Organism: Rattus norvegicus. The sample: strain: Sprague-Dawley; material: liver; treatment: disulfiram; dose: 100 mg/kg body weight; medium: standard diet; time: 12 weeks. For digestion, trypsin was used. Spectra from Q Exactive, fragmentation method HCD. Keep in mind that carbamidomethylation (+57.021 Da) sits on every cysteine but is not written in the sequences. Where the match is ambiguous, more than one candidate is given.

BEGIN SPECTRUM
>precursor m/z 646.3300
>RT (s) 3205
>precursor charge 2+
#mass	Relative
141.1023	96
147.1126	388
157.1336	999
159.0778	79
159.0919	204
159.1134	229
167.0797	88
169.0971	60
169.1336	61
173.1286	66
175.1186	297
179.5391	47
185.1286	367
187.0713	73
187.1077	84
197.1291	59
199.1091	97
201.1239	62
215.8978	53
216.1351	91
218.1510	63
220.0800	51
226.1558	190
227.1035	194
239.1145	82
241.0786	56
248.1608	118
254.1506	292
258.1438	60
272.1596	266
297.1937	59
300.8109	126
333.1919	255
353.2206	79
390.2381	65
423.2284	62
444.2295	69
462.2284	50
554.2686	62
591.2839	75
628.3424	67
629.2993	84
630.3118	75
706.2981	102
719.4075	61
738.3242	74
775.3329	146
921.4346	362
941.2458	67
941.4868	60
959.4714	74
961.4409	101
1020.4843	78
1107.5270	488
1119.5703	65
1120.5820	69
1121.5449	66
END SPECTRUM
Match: AISVSKDEEWK
Confidence: near certain, 99%
Modifications: none; Precursor error: -0.1 ppm; Matched intensity: 61%; Cleavages seen: 8 of 10; Source protein: Cytochrome P450 3A (Cyp3a23-3a1, Q06884); Species: Rattus norvegicus; Neutral mass: 1290.645 Da; Residues whose order the peaks leave open: A1-I2, S5-K6
Interpreted peaks: 157.13 -> a2, 1107.53 -> y9, 147.11 -> y1, 185.13 -> b2, 921.43 -> y7, 254.15 -> b3-H2O, 272.16 -> b3, 333.19 -> y2, 159.11 -> int SV-CO, 159.09 -> immonium W, 706.30 -> y5, 216.14 -> int SK, 187.11 -> int SV, 353.22 -> b4-H2O, 1020.48 -> y8, 591.28 -> y4, 959.47 -> b9, 444.23 -> y3-H2O, 173.13 -> int IS-CO, 554.27 -> y9^2, 201.12 -> int IS, 169.10 -> int SV-H2O, 462.23 -> y3